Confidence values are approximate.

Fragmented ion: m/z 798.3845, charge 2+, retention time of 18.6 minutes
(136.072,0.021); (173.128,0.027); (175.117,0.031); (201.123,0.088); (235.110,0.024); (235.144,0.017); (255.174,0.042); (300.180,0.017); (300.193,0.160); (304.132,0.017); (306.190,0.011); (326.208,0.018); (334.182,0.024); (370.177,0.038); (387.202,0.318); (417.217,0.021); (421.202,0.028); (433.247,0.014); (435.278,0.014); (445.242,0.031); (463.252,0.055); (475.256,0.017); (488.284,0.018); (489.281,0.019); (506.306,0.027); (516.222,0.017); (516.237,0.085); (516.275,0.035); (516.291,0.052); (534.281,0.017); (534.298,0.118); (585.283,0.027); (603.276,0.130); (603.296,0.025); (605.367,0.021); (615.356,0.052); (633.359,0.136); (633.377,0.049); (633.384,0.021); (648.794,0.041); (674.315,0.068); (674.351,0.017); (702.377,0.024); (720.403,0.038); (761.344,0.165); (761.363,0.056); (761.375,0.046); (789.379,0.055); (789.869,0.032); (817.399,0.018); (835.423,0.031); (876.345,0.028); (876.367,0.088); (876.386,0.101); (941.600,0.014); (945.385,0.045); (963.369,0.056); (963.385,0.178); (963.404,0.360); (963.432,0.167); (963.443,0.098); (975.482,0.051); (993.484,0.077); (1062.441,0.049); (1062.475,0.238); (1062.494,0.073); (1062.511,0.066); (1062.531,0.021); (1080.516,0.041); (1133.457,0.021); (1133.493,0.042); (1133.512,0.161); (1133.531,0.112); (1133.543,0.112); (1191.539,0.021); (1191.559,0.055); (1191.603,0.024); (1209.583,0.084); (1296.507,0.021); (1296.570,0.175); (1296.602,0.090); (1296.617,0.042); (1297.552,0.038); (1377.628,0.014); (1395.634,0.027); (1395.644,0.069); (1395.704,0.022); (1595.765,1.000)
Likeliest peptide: SLVYAVSDSASEPDR, probability 0.99
Mods: none | Share of listed intensity explained: 68% | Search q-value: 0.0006 | Precursor neutral mass: 1594.754 Da
Ion assignments: 1595.765 (prec+); 963.404 (y(9)+); 387.202 (y(3)+); 1062.475 (y(10)+); 1296.570 (y(12)+); 761.344 (y(7)+); 1133.512 (y(11)+); 300.193 (b(3)+); 633.359 (b(6)+); 603.276 (y(5)+); 534.298 (b(5)+); 201.123 (b(2)+); 876.367 (y(8)+); 516.237 (y(4)+); 1209.583 (b(12)+); 993.484 (b(10)+); 674.315 (y(6)+); 1062.511 (b(11)-H2O+); 463.252 (b(4)+); 1191.559 (b(12)-H2O+); 789.379 (prec-H2O++); 615.356 (b(6)-H2O+); 975.482 (b(10)-H2O+); 945.385 (y(9)-H2O+); 648.794 (y(12)++); 1080.516 (b(11)+); 720.403 (b(7)+); 370.177 (y(3)-NH3+); 516.275 (b(5)-H2O+); 789.869 (prec-NH3++); 835.423 (b(8)+); 175.117 (y(1)+); 445.242 (b(4)-H2O+); 173.128 (a(2)+); 1395.634 (y(13)+); 235.110 (internal-YA); 702.377 (b(7)-H2O+); 605.367 (a(6)+); 817.399 (b(8)-H2O+); 433.247 (internal-VYAV); 1377.628 (y(13)-H2O+)

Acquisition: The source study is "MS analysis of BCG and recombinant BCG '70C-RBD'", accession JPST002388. Sample details: organism: Mycobacterium bovis BCG; medium: Sauton medium; extract: SDS-PAGE gel band, in-gel trypsin digest. The digesting enzyme was trypsin. The instrument used was TripleTOF 5600.